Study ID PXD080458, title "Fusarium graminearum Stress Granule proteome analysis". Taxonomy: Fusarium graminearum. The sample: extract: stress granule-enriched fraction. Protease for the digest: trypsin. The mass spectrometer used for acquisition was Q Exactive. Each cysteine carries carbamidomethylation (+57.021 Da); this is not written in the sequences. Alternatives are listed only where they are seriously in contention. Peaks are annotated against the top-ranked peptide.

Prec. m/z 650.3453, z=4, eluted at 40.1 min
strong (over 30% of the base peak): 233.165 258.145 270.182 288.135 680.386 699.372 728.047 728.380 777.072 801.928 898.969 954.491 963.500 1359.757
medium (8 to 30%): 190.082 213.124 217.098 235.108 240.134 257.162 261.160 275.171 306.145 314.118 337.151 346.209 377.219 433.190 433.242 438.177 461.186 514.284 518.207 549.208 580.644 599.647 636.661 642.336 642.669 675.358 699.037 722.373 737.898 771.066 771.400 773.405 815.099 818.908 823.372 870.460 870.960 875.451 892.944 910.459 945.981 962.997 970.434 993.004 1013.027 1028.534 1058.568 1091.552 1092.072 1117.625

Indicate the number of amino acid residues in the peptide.
Number of residues: 26.

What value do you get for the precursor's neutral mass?
M = (m/z − 1.00728) × 4 = 2597.352 Da.

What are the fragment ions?
mz,ion
217.098,FS-H2O internal
233.165,IF-CO internal
235.108,FS internal
257.162,y2-H2O+
258.145,y2-NH3+
261.160,IF internal
270.182,b3+
275.171,y2+
288.135,FSA-H2O internal
306.145,FSA internal
346.209,y3+
433.242,y4+
580.644,y17+++
599.647,y18+++
642.336,y19+++
642.669,y19+++ M+1
675.358,y20+++
680.386,y13++
699.037,y21+++
728.047,y22+++
728.380,y22+++ M+1
737.898,y14++
777.072,y23+++
801.928,y16++
870.460,y17++
870.960,y17++ M+1
898.969,y18++
954.491,y19-NH3++
962.997,y19++
963.500,y19++ M+1
1359.757,y13+

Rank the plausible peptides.
GVIFSAVQGHGAN[Deamidated]SRPLTTSALSAQK (98%)